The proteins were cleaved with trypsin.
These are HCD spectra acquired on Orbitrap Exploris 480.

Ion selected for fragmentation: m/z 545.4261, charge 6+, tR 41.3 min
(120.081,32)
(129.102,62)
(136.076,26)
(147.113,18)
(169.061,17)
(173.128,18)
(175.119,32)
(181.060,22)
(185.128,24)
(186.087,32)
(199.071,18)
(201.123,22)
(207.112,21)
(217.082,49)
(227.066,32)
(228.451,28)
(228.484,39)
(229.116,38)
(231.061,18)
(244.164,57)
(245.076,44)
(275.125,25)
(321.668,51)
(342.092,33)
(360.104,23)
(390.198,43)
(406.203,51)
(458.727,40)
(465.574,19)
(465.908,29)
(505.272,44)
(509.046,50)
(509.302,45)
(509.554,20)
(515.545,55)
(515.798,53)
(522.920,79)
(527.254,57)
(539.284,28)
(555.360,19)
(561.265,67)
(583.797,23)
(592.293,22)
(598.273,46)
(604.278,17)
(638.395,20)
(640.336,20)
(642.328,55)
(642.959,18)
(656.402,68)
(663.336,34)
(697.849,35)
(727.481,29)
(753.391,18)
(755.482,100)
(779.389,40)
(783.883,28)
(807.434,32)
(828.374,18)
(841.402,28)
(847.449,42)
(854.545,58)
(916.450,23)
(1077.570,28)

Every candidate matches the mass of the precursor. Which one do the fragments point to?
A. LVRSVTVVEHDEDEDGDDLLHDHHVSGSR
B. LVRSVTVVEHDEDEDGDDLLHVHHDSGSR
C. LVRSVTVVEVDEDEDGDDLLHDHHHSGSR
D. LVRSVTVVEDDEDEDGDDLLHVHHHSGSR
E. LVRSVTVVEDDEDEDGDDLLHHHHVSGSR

E (LVRSVTVVEDDEDEDGDDLLHHHHVSGSR). Match counts for b and y ions: 11 for A, 7 for B, 7 for C, 18 for D and 23 for E.

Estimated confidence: secure
Assigned peaks:
- int VT-28, 173.128
- y1, 175.119
- int VT, 201.123
- int ED-28, 217.082
- int ED-18, 227.066
- int VE, 229.116
- int DD, 231.061
- int ED, 245.076
- int HH, 275.125
- y6^2+, 321.668
- int EDD-18, 342.092
- int EDD, 360.104
- y7^2+, 390.198
- y4, 406.203
- y8^2+, 458.727
- y12^3+, 465.574
- y12^3+ 13C, 465.908
- y5, 505.272
- y14^3+, 522.920
- y9^2+, 527.254
- b5, 555.360
- y15^3+, 561.265
- y10^2+, 583.797
- y16^3+, 604.278
- b6-18, 638.395
- y11^2+, 640.336
- y6, 642.328
- b6, 656.402
- b12-17^2+, 663.336
- y12^2+, 697.849
- a7, 727.481
- b7, 755.482
- y7, 779.389
- y14^2+, 783.883
- y15^2+, 841.402
- b8, 854.545
- y8, 916.450